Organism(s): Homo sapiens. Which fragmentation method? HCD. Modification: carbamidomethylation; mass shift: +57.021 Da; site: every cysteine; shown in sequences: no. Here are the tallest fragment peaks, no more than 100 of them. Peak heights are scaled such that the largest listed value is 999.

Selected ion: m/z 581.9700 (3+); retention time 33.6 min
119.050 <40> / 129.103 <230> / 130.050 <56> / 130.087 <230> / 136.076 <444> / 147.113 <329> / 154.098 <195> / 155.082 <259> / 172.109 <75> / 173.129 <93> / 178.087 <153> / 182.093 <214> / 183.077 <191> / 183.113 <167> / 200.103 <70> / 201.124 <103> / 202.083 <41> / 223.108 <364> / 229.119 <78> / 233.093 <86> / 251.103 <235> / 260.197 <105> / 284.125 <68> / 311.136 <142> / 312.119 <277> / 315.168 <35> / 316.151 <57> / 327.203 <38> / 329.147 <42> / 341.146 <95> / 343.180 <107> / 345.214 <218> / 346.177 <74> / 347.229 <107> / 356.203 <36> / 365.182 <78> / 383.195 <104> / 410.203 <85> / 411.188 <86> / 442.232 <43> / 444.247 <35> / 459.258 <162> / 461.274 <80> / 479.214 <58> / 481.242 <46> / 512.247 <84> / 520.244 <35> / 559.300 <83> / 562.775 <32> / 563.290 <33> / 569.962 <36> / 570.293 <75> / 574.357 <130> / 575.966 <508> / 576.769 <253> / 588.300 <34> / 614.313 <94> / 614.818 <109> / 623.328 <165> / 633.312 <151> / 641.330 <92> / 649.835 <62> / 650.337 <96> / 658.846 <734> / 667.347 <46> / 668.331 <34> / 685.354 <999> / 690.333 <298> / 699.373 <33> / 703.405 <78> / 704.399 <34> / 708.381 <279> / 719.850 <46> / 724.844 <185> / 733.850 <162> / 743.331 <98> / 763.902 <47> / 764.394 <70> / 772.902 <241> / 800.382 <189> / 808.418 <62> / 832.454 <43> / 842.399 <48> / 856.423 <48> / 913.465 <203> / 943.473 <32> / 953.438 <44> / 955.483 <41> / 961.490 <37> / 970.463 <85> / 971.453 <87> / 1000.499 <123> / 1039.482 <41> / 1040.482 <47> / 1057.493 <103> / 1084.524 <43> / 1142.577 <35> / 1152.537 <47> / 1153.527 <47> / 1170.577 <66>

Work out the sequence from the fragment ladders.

The precursor's neutral mass is 1742.888 Da, given m/z 581.9700 and charge 3+.

The y series is read from the C-terminus and starts from water plus a proton (19.018):
y1 147.113: +128.095 = K
y2 260.197: +113.084 = L/I
y3 347.229: +87.032 = S
y4 461.274: +114.045 = N
y5 574.357: +113.083 = L/I
y6 703.405: +129.048 = E
y8 961.490: +258.085 = possibly E + E
Gap between the last y ion and the whole peptide (MH+): 782.41 = an open gap

Beginning at a proton (1.007), read the b ions from the N-terminus:
b2 200.103: +199.096 = a gap, perhaps A + Q
b3 329.147: +129.044 = E

b 329.147 plus y 961.490 differs from the neutral mass plus two protons by 454.27 = an open gap

Combined: <199.096>E<454.27><258.085>ELNSLK. These steps give only the mass of each gap. Any L could be I.

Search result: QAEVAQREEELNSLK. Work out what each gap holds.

199.096: QA, 199.096 by calculation
454.27: VAQR, 454.265 by calculation
258.085: EE, 258.085 by calculation
Total: 1742.880 Da calculated, 1742.888 Da from the precursor.

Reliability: secure
Peak identities:
y_11^2+ 658.846
prec-H2O^3+ 575.966
y_1 147.113
b_12-H2O^2+ 690.333
y_12^2+ 708.381
b_3-NH3 312.119
b_10-H2O^2+ 576.769
y_13^2+ 772.902
y_1-NH3 130.087
y_1-H2O 129.103
b_2-H2O 182.093
b_2-NH3 183.077
int(SL-H2O) 183.113
y_10^2+ 623.328
b_13-H2O^2+ 733.850
b_11-H2O^2+ 633.312
b_3-H2O 311.136
y_5 574.357
y_10-NH3^2+ 614.818
y_3 347.229
y_2 260.197
int(SL) 201.124
y_11-NH3^2+ 650.337
int(SL-CO) 173.129
b_4-NH3 411.188
b_4-H2O 410.203
b_9-H2O^2+ 512.247
y_9^2+ 559.300
y_4 461.274
y_6 703.405
int(EV) 229.119
a_2 172.109
y_13-NH3^2+ 764.394
b_2 200.103
y_11-H2O^2+ 649.835
y_14^2+ 808.418
b_10-NH3 1153.527
y_13-H2O^2+ 763.902
b_10-H2O 1152.537
y_8^2+ 481.242
b_3 329.147
int(NS) 202.083
y_8 961.490
int(AQR) 356.203
int(LNS) 315.168
y_4-NH3 444.247
y_12-H2O^2+ 699.373
y_8-H2O 943.473